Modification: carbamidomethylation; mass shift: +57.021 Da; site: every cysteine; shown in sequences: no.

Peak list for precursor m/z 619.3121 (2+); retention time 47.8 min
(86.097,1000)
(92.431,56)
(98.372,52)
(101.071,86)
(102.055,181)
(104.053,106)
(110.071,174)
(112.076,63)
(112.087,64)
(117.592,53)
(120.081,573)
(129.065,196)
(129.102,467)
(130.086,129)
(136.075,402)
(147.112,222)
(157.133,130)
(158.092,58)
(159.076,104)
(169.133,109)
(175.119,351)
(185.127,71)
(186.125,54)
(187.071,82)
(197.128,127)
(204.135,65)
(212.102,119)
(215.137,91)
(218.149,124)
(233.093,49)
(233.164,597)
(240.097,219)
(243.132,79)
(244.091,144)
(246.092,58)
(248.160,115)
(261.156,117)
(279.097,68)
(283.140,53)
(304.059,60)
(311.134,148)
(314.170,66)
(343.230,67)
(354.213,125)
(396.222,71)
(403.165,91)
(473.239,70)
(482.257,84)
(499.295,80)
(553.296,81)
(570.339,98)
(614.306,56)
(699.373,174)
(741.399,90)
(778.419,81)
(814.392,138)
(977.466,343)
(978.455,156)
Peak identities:
m/z 175.12: y1+
m/z 499.30: y5+
m/z 570.34: y6+
m/z 699.37: y7+
m/z 814.39: y8+
m/z 977.47: y9+
m/z 261.16: b2+
m/z 158.09: y1-NH3+
m/z 354.21: y3-NH3+
m/z 553.30: y6-NH3+
m/z 233.16: a2+
m/z 396.22: a3+
m/z 101.07: internal-AG-CO
m/z 129.07: internal-AG
m/z 169.13: internal-PV-CO
m/z 197.13: internal-PV
m/z 279.10: internal-YD
m/z 86.10: immonium L/I
m/z 102.06: immonium E
m/z 112.09: immonium R-NH3
m/z 120.08: immonium F
m/z 136.08: immonium Y
Peptide: FIYDEAGAPVR [confident]
Mods: none
Matched intensity: 57%
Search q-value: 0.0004
Source protein: histidine kinase (NITMOv2_2688, A0A0K2GDR7)
Position in protein: 369-379
Measured neutral mass: 1236.610 Da

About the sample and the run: The sample originates from Nitrospira moscoviensis. The sample: run type: fraction series; strain: M-1; genome: NZ_CP011801.1; material: cells; medium: NOB mineral salts medium with nitrite; setting: membrane bioreactor, steady state; extract: soluble protein fraction, high pH reversed-phase fractionated; fraction: high pH fraction 3. The digesting enzyme was trypsin. Analysis was carried out on Q Exactive.